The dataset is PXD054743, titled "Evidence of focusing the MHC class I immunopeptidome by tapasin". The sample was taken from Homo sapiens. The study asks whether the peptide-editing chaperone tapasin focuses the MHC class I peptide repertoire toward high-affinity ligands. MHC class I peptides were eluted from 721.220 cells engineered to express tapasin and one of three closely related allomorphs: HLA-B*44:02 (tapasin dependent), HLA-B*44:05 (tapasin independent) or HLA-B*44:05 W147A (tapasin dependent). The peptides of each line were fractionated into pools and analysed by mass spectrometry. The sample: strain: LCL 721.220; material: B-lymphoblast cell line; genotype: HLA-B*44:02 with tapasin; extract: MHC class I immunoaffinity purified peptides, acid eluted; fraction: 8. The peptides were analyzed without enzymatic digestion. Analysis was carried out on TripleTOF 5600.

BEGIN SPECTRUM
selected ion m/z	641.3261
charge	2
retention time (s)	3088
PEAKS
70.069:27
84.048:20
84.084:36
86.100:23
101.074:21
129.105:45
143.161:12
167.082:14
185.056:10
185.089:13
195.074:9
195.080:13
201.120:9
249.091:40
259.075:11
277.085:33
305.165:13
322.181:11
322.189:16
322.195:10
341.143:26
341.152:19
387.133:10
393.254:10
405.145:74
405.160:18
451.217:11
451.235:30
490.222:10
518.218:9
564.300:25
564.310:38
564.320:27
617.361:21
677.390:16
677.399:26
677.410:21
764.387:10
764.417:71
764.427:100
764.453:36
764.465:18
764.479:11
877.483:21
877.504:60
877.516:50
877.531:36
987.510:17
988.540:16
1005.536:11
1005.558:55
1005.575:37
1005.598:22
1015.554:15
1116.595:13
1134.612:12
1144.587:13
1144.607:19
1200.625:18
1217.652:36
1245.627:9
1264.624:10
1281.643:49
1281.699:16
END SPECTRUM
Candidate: M[Oxidation]EQISIIERF (very likely)
Elemental formula: C56H92N14O18S | Share of listed intensity explained: 35% | Backbone bonds with an ion: 8 of 9 | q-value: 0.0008 | From protein: Tyrosine-protein kinase BTK (BTK, Q06187) | Protein positions: 89-98
Annotation:
a2 249.091
b2-H2O 259.075
b2 277.085
y2-NH3 305.165
y2 322.189
b3-CH4SO 341.143
b3-H2O 387.133
b3 405.145
y3 451.235
b4 518.218
y4 564.310
y5 677.399
y6 764.427
y7 877.516
y8-NH3 988.540
y8 1005.575
y9-H2O 1116.595
y9 1134.612